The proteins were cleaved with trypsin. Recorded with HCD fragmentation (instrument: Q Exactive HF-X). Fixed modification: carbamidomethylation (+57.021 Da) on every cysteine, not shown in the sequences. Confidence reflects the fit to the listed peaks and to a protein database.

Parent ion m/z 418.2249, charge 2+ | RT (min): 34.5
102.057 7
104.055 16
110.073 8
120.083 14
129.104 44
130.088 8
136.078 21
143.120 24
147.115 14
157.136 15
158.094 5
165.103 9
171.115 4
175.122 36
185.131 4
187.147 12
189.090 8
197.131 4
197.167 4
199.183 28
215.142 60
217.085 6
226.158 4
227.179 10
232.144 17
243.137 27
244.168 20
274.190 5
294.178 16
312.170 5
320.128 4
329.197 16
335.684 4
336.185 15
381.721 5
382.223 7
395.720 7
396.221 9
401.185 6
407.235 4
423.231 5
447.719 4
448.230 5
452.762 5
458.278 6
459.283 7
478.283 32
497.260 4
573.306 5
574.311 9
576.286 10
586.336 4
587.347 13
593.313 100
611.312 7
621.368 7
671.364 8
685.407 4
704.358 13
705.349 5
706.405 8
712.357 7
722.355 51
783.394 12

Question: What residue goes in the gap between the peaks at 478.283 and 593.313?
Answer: Observed 115.030, residue mass 115.027, matched to aspartate (D).

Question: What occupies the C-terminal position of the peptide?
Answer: R = arginine.

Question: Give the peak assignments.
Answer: {"175.122": "y1", "274.190": "y2", "478.283": "y4", "593.313": "y5", "722.355": "y6", "243.137": "b2", "158.094": "y1-NH3", "576.286": "y5-NH3", "215.142": "a2", "320.128": "int. DGF", "102.057": "imm. E", "120.083": "imm. F"}

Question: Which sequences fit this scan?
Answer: IEDGFVR
P(correct): 98%

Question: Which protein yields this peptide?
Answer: N-acetylglucosamine-6-phosphate deacetylase (nagA, A0AAW9JQN7, Carnobacterium maltaromaticum), residues 18 to 24.

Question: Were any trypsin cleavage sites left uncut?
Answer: It has none.

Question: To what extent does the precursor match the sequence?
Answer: Calculated m/z 418.2191 implies an error of +14.0 ppm.